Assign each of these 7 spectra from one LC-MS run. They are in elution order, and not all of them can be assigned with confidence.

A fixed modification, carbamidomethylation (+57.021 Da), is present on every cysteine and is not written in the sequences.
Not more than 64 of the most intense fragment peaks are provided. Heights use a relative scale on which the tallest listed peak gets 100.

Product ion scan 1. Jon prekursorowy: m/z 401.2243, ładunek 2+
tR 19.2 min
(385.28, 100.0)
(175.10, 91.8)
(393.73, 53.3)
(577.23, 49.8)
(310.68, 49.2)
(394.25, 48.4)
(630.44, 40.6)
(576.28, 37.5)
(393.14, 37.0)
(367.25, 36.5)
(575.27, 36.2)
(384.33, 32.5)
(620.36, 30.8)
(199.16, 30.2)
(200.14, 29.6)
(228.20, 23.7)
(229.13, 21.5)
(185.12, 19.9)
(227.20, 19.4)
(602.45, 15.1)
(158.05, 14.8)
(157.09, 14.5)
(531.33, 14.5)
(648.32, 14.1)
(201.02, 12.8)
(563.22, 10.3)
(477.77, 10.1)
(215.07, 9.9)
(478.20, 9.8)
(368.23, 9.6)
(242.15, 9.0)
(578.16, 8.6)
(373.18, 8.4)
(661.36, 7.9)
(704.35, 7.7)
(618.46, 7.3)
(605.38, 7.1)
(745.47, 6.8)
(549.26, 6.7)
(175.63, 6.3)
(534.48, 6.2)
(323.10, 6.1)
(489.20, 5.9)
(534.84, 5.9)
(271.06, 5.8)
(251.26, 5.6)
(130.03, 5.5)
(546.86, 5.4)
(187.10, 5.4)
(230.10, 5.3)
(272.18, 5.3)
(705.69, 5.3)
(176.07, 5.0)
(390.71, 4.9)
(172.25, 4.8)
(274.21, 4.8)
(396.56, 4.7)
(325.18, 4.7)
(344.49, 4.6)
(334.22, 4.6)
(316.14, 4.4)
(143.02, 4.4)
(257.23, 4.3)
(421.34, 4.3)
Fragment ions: none made
Best hit: no peptide assigned

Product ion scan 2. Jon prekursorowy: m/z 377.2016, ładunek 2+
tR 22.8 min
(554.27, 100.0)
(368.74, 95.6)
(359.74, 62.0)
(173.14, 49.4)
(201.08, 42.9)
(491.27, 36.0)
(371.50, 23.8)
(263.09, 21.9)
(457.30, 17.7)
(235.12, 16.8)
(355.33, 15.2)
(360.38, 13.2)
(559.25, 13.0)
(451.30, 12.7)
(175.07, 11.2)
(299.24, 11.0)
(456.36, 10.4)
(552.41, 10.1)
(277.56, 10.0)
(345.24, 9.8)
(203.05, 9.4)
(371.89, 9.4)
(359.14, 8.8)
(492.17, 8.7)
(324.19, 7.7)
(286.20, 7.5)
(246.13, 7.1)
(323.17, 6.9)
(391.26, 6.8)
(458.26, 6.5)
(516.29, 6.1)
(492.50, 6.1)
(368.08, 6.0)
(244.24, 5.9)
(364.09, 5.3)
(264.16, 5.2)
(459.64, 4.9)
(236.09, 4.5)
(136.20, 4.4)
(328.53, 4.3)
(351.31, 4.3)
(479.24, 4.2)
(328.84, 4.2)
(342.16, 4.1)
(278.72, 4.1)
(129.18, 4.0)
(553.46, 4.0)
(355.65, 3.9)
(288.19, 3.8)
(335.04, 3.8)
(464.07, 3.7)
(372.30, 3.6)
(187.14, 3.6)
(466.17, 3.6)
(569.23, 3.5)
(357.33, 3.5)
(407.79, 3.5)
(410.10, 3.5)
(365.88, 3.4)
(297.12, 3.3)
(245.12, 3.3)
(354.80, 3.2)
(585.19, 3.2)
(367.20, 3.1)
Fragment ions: none made
Best hit: unidentified

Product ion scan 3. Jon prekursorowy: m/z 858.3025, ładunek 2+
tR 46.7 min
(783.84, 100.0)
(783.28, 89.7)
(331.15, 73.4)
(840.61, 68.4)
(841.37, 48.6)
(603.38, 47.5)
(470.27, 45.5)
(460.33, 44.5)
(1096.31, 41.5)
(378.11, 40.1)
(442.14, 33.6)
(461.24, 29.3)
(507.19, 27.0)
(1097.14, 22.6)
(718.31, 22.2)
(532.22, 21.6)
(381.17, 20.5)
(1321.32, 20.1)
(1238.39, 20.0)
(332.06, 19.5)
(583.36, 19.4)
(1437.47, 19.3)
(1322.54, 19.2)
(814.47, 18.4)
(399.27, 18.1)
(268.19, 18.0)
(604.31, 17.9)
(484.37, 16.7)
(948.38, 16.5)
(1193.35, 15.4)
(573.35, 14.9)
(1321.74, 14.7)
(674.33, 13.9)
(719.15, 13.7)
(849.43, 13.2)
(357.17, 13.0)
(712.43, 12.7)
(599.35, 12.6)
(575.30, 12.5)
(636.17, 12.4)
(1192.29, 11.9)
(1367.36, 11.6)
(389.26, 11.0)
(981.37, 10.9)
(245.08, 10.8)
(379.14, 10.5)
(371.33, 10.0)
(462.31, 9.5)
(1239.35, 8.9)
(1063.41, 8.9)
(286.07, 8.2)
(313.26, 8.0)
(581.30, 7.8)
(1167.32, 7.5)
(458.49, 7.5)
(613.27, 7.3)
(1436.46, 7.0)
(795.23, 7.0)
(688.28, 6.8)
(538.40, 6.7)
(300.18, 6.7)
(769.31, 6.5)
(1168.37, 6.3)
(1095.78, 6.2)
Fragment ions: none made
Best hit: unidentified

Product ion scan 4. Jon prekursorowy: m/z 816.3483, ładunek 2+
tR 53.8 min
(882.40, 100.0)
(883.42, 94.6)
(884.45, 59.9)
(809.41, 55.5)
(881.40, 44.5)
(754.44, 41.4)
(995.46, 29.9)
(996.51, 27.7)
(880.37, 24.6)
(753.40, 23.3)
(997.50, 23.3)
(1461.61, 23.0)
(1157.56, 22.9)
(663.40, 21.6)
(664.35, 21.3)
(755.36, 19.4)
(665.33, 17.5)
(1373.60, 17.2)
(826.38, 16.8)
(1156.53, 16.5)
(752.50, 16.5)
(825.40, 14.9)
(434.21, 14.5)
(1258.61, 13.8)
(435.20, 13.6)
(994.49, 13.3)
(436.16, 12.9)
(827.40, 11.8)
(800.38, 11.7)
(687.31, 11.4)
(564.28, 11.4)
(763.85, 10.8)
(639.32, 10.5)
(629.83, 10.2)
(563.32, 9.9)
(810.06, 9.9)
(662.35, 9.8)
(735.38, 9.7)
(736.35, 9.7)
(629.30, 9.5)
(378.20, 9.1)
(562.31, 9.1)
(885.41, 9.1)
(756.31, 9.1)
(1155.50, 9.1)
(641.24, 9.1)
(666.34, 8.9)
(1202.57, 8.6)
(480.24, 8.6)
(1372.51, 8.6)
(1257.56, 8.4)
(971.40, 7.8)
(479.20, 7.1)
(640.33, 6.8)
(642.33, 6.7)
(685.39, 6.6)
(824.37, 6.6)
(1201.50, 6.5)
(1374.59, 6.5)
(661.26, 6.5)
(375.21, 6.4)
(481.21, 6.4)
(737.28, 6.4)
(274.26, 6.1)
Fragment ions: none made
Best hit: unassigned

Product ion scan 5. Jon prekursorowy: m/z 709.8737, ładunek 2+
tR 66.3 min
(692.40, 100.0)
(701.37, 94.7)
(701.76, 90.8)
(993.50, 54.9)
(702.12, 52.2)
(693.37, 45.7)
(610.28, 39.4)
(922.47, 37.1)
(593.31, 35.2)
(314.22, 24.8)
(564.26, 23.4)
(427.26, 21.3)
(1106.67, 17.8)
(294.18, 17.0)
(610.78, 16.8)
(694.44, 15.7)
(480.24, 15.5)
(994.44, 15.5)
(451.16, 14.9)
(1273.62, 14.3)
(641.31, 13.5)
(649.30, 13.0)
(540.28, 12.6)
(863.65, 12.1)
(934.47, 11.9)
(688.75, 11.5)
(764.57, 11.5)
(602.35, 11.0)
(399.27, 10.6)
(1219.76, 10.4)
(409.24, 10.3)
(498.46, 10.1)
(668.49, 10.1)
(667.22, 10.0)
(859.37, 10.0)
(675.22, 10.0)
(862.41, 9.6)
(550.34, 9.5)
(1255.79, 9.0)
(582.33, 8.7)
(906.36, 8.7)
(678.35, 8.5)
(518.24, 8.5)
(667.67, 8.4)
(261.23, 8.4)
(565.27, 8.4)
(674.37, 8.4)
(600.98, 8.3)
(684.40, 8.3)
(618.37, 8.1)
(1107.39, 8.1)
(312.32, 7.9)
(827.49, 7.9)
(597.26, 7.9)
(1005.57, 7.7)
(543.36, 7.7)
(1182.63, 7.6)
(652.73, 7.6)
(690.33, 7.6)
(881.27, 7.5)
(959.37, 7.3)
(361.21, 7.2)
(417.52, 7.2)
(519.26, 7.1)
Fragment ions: none made
Best hit: unassigned

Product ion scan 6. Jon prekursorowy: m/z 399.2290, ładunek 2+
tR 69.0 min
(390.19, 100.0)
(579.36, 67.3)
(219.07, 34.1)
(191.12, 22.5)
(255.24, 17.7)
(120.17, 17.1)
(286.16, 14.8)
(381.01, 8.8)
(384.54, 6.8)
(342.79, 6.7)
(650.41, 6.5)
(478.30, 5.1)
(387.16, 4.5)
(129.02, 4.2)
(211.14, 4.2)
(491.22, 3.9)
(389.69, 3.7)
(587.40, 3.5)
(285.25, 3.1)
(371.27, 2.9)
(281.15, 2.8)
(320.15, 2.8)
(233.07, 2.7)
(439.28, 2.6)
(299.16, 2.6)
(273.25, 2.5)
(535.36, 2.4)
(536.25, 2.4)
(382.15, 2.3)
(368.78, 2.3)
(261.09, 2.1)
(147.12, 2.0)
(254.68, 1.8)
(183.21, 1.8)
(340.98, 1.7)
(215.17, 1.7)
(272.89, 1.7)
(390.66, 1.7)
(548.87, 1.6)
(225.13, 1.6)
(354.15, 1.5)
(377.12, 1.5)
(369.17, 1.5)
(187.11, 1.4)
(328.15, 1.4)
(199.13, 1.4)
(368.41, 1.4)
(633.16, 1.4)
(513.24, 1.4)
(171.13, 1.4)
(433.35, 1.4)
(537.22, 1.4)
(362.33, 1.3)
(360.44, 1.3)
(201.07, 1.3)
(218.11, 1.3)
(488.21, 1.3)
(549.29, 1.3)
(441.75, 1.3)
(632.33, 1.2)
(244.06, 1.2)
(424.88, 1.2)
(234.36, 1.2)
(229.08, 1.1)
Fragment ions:
mz,ion
478.30,y(4)
579.36,y(5)
650.41,y(6)
219.07,b(2)
320.15,b(3)
129.02,y(1)-18
191.12,a(2)
390.19,prec-18^2
Best hit: FATLFAK
Certainty: strong, 90%
Precursor error: -6.1 ppm
Order not fixed by the main ion series: L4-K7

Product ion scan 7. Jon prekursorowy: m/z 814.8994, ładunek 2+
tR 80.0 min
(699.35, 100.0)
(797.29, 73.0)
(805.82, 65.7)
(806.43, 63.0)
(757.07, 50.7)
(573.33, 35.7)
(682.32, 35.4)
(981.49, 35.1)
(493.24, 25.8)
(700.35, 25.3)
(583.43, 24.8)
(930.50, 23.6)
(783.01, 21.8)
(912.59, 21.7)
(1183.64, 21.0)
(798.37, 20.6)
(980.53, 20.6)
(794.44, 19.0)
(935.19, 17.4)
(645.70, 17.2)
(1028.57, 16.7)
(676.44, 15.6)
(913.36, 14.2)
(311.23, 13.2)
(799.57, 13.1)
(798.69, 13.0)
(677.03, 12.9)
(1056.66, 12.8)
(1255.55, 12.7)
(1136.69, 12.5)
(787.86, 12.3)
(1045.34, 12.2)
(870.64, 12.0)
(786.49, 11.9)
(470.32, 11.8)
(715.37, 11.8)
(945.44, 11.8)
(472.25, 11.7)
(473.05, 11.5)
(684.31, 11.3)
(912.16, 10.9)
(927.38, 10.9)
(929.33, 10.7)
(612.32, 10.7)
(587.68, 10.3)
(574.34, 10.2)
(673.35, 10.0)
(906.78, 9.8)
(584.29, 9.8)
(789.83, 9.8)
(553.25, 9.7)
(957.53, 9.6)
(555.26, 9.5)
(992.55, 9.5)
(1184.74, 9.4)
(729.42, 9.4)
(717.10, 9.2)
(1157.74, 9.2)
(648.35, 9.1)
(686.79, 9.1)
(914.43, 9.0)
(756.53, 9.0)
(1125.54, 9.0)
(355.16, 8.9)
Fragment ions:
mz,ion
699.35,y(6)
927.38,y(8)
1028.57,y(9)
715.37,y(12)^2
930.50,b(8)
1255.55,b(11)
682.32,y(6)-17
684.31,b(6)-18
573.33,a(5)
470.32,b(4)-17 or y(4)-17
1125.54,b(10)-17 or y(10)-17
805.82,prec-18^2
700.35,y(6) isotope
Best hit: AQTWNTEVPDLQAR
Certainty: strong, 90%
Precursor error: -6.9 ppm
Order not fixed by the main ion series: A1-Q2, T3-N5, E7-V8, P9-L11, Q12-R14

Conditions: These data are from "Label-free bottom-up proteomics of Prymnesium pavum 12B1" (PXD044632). Source species: Prymnesium parvum. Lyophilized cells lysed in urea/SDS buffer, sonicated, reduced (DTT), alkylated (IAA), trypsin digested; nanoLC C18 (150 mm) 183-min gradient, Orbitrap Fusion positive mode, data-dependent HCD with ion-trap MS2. The sample: strain: 12B1; material: lyophilized cell pellet; extract: tryptic peptides (urea/SDS lysate). Digestion of the proteins employed trypsin. Instrument: Orbitrap Fusion (fragmentation by CID). Fragment masses are of low resolution, good to about 0.5 m/z.